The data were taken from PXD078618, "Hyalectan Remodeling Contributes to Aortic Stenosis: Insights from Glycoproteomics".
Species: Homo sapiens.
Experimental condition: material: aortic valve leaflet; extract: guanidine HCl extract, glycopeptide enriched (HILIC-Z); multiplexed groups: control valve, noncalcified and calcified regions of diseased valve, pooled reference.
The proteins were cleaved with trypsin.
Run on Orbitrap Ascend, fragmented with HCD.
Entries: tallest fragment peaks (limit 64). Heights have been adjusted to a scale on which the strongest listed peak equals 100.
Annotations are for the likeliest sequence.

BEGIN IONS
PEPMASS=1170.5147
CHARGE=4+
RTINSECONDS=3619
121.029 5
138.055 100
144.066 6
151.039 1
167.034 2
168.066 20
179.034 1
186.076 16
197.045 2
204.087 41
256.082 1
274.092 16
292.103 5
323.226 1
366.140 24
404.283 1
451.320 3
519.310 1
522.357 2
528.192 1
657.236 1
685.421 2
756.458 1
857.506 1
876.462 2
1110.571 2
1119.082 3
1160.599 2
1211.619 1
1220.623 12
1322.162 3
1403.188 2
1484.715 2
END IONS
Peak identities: y(1) at 451.320, y(2) at 522.357, y(3) at 685.421, y(4) at 756.458, y(5) at 857.506, b(1) at 404.283, b(2) at 519.310, b(5) at 876.462, oxonium HexNAc fragment at 138.055, oxonium HexNAc fragment at 144.066, oxonium HexNAc-2H2O at 168.066, oxonium HexNAc-H2O at 186.076, oxonium HexNAc at 204.087, oxonium NeuAc-H2O at 274.092, oxonium NeuAc at 292.103, oxonium HexHexNAc at 366.140, oxonium Hex2HexNAc at 528.192, oxonium HexHexNAcNeuAc at 657.236, Y0 2+ at 1119.082, Y1 2+ at 1220.623, Y2 2+ at 1322.162, Y3 2+ at 1403.188
Rank 1: [+304.2071]-VDLEDFEN[+2440.8621]NTAYAK[+304.2071] picked at isotope +1
Conf.: highly likely, 90%
Mods: a TMTpro tag on the N-terminus, an N-glycan of composition HexNAc5Hex7NeuAc1 on N8 and a TMTpro tag on K14; Formula: C180[13C]14H307N25[15N]4O101; Calculated monoisotopic mass: 4677.0129 Da; Bonds covered: 8 of 13; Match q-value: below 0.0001; Source protein: Microfibril-associated glycoprotein 4 (MFAP4, P55083); Position in protein: 130-143; Protein's organism: Homo sapiens; Order not fixed by the main ion series: L3-D5, F6-N9